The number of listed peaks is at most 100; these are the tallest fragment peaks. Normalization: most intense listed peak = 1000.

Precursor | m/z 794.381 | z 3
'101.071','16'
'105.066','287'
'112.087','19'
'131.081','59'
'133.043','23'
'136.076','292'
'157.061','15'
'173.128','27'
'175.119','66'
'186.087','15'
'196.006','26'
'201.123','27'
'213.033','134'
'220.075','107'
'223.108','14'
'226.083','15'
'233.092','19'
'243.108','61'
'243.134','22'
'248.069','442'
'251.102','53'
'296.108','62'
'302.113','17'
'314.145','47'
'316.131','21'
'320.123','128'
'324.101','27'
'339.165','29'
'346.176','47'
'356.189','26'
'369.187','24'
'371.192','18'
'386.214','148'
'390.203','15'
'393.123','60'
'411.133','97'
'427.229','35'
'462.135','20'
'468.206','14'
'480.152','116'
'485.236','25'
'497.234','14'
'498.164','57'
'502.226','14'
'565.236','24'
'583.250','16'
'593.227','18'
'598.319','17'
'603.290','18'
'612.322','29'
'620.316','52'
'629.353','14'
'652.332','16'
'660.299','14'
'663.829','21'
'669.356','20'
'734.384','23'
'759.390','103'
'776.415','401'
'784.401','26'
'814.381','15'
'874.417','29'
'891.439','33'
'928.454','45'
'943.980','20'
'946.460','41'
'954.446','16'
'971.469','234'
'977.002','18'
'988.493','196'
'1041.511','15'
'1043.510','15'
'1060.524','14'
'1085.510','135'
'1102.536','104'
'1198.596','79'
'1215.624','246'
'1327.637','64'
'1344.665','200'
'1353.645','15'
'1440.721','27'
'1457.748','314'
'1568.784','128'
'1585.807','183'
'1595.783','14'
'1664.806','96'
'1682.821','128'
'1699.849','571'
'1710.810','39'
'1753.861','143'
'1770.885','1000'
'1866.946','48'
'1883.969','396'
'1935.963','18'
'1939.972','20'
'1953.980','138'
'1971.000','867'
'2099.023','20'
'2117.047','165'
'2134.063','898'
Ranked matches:
- SC(+57.02)YSLANQLELNPDFSRPNR (99%)
Mods: carbamidomethylation on C2; Molecular formula: C101H157N31O34S; Monoisotopic mass: 2380.1230 Da; Matched intensity: 86%; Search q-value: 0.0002; Residues the ladder does not order: S1-C2, S16-R17, P18-N19
Fragment annotation: 1770.885 y15, 2134.063 y18, 1971.000 y17, 1699.849 y14, 248.069 b2, 776.415 y6, 1883.969 y16, 1457.748 y12, 136.076 Y immonium, 1215.624 y10, 971.469 y8-NH3, 1344.665 y11, 988.493 y8, 1585.807 y13, 2117.047 y18-NH3, 386.214 y3, 1753.861 y15-NH3, 1953.980 y17-NH3, 1085.510 y9-NH3, 1682.821 y14-NH3, 1568.784 y13-NH3, 480.152 b4-H2O, 220.075 a2, 1102.536 y9, 759.390 y6-NH3, 411.133 b3, 1198.596 y10-NH3, 175.119 y1, 1327.637 y11-NH3, 296.108 C(+57.02)Y-CO internal, 243.108 NQ internal, 393.123 b3-H2O, 498.164 b4, 251.102 YS internal, 1866.946 y16-NH3, 314.145 ANQ internal, 427.229 LANQ internal, 891.439 y7, 874.417 y7-NH3, 612.322 y5-NH3, 1440.721 y12-NH3, 324.101 C(+57.02)Y internal, 173.128 SL-CO internal, 201.123 SL internal, 784.401 y13-H2O^2, 485.236 NQLE internal, 369.187 y3-NH3, 133.043 C(cam) immonium, 243.134 LE internal, 663.829 y11-H2O^2, 233.092 YS-H2O internal, 112.087 R-NH3 immonium, 977.002 y17-H2O^2, 603.290 PDFSR internal, 371.192 QLE internal, 101.071 Q immonium, 186.087 AN internal, 629.353 y5, 223.108 YS-CO internal

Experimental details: Peptides were produced with trypsin as the protease. MS/MS acquired on Orbitrap Fusion Lumos.